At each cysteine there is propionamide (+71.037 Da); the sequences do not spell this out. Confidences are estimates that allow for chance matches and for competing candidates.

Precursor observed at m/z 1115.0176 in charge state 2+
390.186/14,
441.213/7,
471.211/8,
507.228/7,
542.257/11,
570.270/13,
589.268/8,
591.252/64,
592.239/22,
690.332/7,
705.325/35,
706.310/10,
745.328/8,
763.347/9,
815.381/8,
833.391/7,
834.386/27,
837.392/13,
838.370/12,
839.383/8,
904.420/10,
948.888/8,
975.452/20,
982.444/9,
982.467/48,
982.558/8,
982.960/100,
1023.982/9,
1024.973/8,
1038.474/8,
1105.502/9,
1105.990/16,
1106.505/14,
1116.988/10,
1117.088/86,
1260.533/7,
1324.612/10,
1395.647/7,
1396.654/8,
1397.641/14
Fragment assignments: y5 591.252 | y6 690.332 | y7 837.392 | y12 1324.612 | y13 1395.647 | y20++ 982.467 | b7 705.325 | b9 833.391 | b10 904.420 | b11 975.452 | b21++ 1023.982 | b8-NH3 745.328 | b9-H2O 815.381 | b14-H2O 1260.533 | prec-H2O++ 1105.502 | prec-NH3++ 1105.990 | int PSGQA 441.213 | y20++ isotope 982.960 | y13 isotope 1396.654
Candidates, best first: {"YTPSGQAGAAASESLFVSNHAY as its M+1 isotope": "high, 90%"}
Molecular formula: C98H142N26O34
Calculated monoisotopic mass: 2227.0182 Da
Intensity explained: 56%
Protein: Fructose-bisphosphate aldolase A (ALDOA, P04075)
Protein's organism: Homo sapiens
Neutral mass: 2228.021 Da (M+1 peak)
Order taken from the database: Y1-T2, P3-A7, G8-A9, S12-L15, S18-A21

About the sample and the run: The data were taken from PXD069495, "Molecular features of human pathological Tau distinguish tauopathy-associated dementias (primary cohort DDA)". Sample origin: Homo sapiens. Sample details: material: cerebral cortex; clinical group: Alzheimer disease; extract: sarkosyl-insoluble fraction. Proteins were digested with trypsin. Instrument = timsTOF Pro.